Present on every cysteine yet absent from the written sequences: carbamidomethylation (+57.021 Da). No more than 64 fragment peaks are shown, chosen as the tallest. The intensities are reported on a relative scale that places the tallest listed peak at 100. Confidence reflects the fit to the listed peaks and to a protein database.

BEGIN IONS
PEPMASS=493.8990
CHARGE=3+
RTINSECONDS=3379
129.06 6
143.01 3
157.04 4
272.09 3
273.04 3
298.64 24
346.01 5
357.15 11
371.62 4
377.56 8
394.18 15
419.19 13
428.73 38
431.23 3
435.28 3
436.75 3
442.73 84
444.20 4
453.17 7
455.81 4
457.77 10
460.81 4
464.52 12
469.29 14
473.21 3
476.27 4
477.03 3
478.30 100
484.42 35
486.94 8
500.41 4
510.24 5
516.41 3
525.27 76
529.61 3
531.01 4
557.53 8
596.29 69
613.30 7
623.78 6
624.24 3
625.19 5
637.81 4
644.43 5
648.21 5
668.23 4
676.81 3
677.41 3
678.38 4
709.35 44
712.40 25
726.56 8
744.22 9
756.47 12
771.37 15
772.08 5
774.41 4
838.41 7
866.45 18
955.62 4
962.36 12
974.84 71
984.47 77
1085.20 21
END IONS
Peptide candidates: {"KDYGGSYLAMCSK": "very strong"}
Theoretical neutral mass: 1478.6534 Da; Precursor error: +14.7 ppm; Explained intensity: 47%; Source protein: Propionyl-CoA carboxylase beta chain (pccB, A0A975BR10); Observed mass: 1478.675 Da; Residues whose order the peaks leave open: K1-S6, S12-K13
Ion assignments:
ion	m/z
y5^2	298.64
y3	394.18
y7^2	436.75
b8^2	442.73
b9-H2O^2	469.29
b9^2	478.30
y4	525.27
y5	596.29
b11^2	623.78
y6	709.35
b7	771.37
b8-H2O	866.45
b9	955.62

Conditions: This one is from Desulfonema magnum str. Montpellier. Recorded for this sample: material: cells; medium: propionate; extract: whole-cell lysate, in-solution tryptic digest (shotgun). The protease used was trypsin. Instrument for these spectra: Bruker Daltonics amaZon series. Expect fragment mass errors of up to 0.5 m/z.